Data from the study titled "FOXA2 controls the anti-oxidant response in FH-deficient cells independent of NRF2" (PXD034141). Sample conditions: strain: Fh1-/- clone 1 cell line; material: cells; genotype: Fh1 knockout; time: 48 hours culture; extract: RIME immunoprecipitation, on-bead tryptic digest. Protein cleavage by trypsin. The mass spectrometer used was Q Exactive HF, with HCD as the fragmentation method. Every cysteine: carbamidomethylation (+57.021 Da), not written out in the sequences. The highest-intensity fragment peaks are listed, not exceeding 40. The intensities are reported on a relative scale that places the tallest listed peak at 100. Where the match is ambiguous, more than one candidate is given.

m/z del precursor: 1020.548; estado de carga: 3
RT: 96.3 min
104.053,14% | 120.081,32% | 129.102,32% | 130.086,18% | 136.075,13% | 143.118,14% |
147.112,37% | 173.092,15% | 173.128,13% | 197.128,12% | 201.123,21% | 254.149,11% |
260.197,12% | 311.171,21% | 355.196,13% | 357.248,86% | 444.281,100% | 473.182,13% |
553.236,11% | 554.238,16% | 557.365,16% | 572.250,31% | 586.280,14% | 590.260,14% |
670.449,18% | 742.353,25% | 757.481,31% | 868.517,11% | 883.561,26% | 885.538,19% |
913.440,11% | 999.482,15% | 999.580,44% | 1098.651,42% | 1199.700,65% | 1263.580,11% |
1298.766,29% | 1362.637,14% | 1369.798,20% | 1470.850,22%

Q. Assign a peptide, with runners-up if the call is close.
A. GSMGTGVGLGGFGGAGVGGITAVTVNQSLLSPLK (almost certain, 99%)

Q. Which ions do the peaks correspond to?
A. [(104.053, "imm. M"), (120.081, "imm. F"), (129.102, "y1-H2O"), (130.086, "y1-NH3"), (147.112, "y1"), (173.092, "internal TA"), (173.128, "internal VT-CO"), (201.123, "internal VT"), (260.197, "y2"), (357.248, "y3"), (444.281, "y4"), (473.182, "b6-H2O"), (557.365, "y5"), (572.250, "b7-H2O"), (590.260, "b7"), (670.449, "y6"), (742.353, "b9-H2O"), (757.481, "y7"), (868.517, "y8-NH3"), (885.538, "y8"), (999.580, "y9"), (1098.651, "y10"), (1199.700, "y11"), (1263.580, "b16"), (1298.766, "y12"), (1362.637, "b17"), (1369.798, "y13"), (1470.850, "y14")]

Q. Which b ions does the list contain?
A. b7, b16 and b17.

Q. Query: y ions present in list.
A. y1, y2, y3, y4, y5, y6, y7, y8, y9, y10, y11, y12, y13 and y14.

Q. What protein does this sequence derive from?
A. Keratin, type II cytoskeletal 8 (Krt8, P11679), residues 50 to 83.